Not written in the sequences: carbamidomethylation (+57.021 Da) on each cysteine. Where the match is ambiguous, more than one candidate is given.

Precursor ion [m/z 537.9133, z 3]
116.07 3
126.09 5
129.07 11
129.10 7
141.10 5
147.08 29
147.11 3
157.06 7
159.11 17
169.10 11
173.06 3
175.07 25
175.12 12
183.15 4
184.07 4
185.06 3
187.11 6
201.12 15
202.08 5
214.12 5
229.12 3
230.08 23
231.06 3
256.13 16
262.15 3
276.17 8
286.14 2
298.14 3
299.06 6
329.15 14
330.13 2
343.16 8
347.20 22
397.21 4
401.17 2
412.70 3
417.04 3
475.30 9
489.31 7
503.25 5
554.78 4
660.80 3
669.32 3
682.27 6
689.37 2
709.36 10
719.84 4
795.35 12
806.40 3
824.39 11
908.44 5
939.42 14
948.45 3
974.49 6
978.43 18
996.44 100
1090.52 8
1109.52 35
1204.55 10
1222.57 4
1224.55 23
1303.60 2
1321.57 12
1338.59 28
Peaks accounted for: -
Top candidate: no peptide assigned
Measured neutral mass: 1610.718 Da

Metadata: Taxon: Homo sapiens. Sample conditions: strain: HEK293T; material: cell lysate pulldown; extract: neutravidin affinity pulldown. The protease here was trypsin. Mass spectrometer used: Orbitrap Exploris 480. The peak lists were processed by MaxQuant, which moves fragments of known charge to their 1+ m/z.